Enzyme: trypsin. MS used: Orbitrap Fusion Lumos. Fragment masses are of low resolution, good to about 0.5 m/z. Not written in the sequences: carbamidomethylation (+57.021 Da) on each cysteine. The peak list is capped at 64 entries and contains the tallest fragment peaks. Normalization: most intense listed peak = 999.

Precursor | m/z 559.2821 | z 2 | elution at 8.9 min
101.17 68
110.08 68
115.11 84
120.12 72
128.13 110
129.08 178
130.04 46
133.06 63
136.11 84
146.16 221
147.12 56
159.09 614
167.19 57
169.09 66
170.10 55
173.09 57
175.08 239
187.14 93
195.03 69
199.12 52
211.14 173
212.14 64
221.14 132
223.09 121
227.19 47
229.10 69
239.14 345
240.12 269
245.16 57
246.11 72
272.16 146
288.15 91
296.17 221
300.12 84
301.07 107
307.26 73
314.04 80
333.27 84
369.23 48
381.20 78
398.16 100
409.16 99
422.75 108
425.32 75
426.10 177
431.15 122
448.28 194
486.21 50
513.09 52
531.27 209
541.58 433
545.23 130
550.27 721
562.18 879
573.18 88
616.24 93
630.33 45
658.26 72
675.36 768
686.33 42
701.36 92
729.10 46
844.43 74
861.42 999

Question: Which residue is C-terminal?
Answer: It is arginine (R).

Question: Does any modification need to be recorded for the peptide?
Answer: No, none to report.

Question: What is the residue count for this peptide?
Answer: The peptide is 8 residues long.

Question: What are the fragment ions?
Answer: 175.08 y1 +R | 288.15 y2 +I | 448.28 y3 +C | 562.18 y4 +N | 675.36 y5 +L | 861.42 y6 +W | 545.23 y4-NH3 | 658.26 y5-NH3 | 844.43 y6-NH3 | 239.14 b2-H2O | 425.32 b3-H2O | 426.10 b3-NH3 | 101.17 a1 | 229.10 a2 | 431.15 y3-NH3 or y6^2 | 550.27 precursor-H2O^2 | 159.09 imm(W)

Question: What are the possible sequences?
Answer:
#1 QQWLNCIR [0.99]